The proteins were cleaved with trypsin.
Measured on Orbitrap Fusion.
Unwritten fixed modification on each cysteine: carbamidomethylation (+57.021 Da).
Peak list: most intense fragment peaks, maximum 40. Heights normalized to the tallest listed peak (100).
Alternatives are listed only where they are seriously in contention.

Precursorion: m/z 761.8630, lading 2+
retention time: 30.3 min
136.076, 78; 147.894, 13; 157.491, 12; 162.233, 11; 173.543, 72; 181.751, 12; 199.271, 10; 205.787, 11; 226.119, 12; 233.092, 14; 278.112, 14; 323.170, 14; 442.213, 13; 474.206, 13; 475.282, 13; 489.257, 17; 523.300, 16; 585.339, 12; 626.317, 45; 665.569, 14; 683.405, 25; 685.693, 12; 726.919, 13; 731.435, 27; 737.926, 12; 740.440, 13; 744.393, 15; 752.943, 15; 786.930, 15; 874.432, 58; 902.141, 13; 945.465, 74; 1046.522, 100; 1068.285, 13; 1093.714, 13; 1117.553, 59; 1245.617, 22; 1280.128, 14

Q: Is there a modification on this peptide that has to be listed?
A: No modifications to list.

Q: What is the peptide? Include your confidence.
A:
1. YNQATATFHQWR, probability 0.99

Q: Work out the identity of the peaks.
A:
136.08 → imm Y
278.11 → b2
489.26 → y3
626.32 → y4
874.43 → y6
945.47 → y7
1046.52 → y8
1117.55 → y9
1245.62 → y10

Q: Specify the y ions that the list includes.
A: y3, y4, y6, y7, y8, y9 and y10.

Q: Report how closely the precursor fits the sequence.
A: Error in ppm: +0.1 (calculated m/z 761.8629).